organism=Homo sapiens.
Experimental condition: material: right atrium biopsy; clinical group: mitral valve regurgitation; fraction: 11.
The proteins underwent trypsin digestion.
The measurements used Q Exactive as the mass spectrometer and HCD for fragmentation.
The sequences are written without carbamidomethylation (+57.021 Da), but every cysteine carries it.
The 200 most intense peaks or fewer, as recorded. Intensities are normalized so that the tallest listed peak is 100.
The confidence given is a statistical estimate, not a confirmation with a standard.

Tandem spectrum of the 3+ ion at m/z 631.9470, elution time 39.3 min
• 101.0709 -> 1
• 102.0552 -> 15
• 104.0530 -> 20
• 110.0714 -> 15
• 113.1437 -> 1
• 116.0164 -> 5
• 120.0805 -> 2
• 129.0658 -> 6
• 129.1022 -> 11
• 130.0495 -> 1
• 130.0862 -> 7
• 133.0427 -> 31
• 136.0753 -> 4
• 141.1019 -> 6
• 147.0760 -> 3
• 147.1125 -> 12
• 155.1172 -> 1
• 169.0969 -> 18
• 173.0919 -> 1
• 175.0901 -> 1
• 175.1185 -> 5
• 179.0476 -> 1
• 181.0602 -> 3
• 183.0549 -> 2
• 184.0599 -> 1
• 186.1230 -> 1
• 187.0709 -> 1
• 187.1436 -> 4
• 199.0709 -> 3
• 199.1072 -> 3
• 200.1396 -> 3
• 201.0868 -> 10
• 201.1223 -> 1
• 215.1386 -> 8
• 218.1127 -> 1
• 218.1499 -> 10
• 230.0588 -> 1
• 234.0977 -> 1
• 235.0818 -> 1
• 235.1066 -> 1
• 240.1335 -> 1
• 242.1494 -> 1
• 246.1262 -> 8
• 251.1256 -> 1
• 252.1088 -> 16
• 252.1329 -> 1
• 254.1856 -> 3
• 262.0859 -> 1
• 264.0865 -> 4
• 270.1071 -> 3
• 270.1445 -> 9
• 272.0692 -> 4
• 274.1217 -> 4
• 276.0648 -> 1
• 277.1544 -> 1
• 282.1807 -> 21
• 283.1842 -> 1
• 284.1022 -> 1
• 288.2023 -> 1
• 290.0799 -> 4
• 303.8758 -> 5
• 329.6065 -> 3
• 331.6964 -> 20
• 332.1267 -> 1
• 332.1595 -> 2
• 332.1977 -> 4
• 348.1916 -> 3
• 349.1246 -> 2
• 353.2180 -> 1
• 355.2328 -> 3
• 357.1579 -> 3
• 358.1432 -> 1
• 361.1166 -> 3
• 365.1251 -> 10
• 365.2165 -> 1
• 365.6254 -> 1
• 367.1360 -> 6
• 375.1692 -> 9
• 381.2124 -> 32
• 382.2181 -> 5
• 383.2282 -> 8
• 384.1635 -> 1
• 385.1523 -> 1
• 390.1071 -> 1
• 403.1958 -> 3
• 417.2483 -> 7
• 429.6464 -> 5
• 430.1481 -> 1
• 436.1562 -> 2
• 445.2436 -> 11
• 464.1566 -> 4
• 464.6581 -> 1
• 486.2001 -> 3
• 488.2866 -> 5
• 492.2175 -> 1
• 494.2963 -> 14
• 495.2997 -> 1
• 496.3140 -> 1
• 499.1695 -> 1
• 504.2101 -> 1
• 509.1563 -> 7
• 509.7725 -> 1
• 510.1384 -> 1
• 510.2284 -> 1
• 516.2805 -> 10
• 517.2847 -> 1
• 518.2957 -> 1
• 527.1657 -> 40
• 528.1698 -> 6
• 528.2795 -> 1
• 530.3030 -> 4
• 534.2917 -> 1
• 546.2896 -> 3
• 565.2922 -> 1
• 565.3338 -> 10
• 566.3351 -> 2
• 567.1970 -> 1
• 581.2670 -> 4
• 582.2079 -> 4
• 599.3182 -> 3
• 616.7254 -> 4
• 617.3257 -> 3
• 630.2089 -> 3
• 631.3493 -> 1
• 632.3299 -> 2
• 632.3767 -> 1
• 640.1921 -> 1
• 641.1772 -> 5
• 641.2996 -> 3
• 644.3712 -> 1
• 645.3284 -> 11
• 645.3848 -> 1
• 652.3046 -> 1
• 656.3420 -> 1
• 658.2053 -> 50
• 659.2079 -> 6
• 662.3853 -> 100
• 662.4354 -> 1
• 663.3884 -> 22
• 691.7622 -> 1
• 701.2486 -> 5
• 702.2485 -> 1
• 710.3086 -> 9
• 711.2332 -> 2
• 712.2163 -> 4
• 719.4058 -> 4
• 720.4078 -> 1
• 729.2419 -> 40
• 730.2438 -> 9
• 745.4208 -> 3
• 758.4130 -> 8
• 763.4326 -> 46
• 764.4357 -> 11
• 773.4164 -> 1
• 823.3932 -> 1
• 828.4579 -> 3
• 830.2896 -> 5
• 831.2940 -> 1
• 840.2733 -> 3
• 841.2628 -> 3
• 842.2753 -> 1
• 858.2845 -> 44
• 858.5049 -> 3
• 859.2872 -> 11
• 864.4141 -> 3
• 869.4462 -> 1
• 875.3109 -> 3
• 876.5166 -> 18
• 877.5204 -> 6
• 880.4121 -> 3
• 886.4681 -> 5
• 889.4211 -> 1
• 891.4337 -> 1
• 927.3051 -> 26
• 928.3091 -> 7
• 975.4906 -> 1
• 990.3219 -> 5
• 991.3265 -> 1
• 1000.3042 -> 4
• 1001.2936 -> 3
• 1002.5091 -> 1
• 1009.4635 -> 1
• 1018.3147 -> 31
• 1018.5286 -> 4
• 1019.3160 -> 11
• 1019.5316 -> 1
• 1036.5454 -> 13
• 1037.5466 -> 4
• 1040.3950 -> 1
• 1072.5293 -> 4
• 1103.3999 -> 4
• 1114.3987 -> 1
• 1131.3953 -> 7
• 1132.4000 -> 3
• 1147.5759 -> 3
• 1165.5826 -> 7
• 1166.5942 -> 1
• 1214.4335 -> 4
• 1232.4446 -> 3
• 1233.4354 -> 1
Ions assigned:
| m/z | ion |
|---|---|
| 102.06 | Imm-E |
| 104.05 | Imm-M |
| 110.07 | Imm-H |
| 129.10 | y1-H2O |
| 130.09 | y1-NH3 |
| 133.04 | Imm-C(cam) |
| 136.08 | Imm-Y |
| 141.10 | int. PA-CO |
| 147.11 | y1 |
| 169.10 | int. PA |
| 173.09 | int. AE-CO |
| 187.14 | int. LT-CO |
| 199.11 | int. TP |
| 200.14 | y2-H2O |
| 201.09 | int. AE |
| 201.12 | y2-NH3 |
| 215.14 | int. LT |
| 218.15 | y2 |
| 234.10 | b2-H2O |
| 235.08 | b2-NH3 |
| 235.11 | int. YA |
| 246.13 | int. CL-CO |
| 252.11 | b2 |
| 252.13 | int. TPA-H2O |
| 262.09 | int. EC-CO |
| 264.09 | b4 2+ |
| 270.14 | int. TPA |
| 272.07 | int. EC-H2O |
| 274.12 | int. CL |
| 276.06 | int. N[Deamidated]C |
| 277.15 | int. IY |
| 282.18 | int. PAI |
| 283.18 | int. PAI M+1 |
| 290.08 | int. EC |
| 329.61 | b5 2+ |
| 331.70 | y6 2+ |
| 332.13 | int. MAE |
| 332.20 | y6 2+ M+1 |
| 348.19 | int. AIY |
| 349.12 | b3-H2O |
| 357.16 | int. CLT-H2O |
| 361.12 | int. AEC |
| 365.13 | b6 2+ |
| 365.63 | b6 2+ M+1 |
| 367.14 | b3 |
| 375.17 | int. CLT |
| 381.21 | y3 |
| 382.22 | y3 M+1 |
| 383.23 | int. LTPA |
| 390.11 | int. NN[Deamidated]C |
| 429.65 | b7 2+ |
| 430.15 | b7 2+ M+1 |
| 445.24 | int. PAIY |
| 494.30 | y4 |
| 495.30 | y4 M+1 |
| 499.17 | a4 |
| 504.21 | int. ECLT |
| 509.16 | b4-H2O |
| 509.77 | y9-H2O 2+ |
| 510.14 | b4-NH3 |
| 516.28 | int. PAIYA |
| 517.28 | int. PAIYA M+1 |
| 527.17 | b4 |
| 528.17 | b4 M+1 |
| 565.33 | y5 |
| 566.34 | y5 M+1 |
| 616.73 | b10 2+ |
| 630.21 | a5 |
| 640.19 | b5-H2O |
| 641.18 | b5-NH3 |
| 658.21 | b5 |
| 659.21 | b5 M+1 |
| 662.39 | y6 |
| 663.39 | y6 M+1 |
| 691.76 | b12-H2O 2+ |
| 701.25 | a6 |
| 702.25 | a6 M+1 |
| 711.23 | b6-H2O |
| 712.22 | b6-NH3 |
| 729.24 | b6 |
| 730.24 | b6 M+1 |
| 745.42 | y7-H2O |
| 763.43 | y7 |
| 764.44 | y7 M+1 |
| 830.29 | a7 |
| 831.29 | a7 M+1 |
| 840.27 | b7-H2O |
| 841.26 | b7-NH3 |
| 858.28 | b7 |
| 858.50 | y8-H2O |
| 859.29 | b7 M+1 |
| 876.52 | y8 |
| 877.52 | y8 M+1 |
| 990.32 | a8 |
| 991.33 | a8 M+1 |
| 1000.30 | b8-H2O |
| 1001.29 | b8-NH3 |
| 1018.31 | b8 |
| 1018.53 | y9-H2O |
| 1019.32 | b8 M+1 |
| 1019.53 | y9-H2O M+1 |
| 1036.55 | y9 |
| 1037.55 | y9 M+1 |
| 1103.40 | a9 |
| 1131.40 | b9 |
| 1132.40 | b9 M+1 |
| 1147.58 | y10-H2O |
| 1165.58 | y10 |
| 1166.59 | y10 M+1 |
| 1214.43 | b10-H2O |
| 1232.44 | b10 |
Candidates: {"HNN[Deamidated]CMAECLTPAIYAK": 0.98}
Formula: C79H124N22O26S3
Calculated monoisotopic mass: 1892.8219 Da
Mass error: -1.5 ppm
Cleavages seen: 14 of 15
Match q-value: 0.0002
Neutral mass: 1892.819 Da
Stretches of unproven order: H1-N2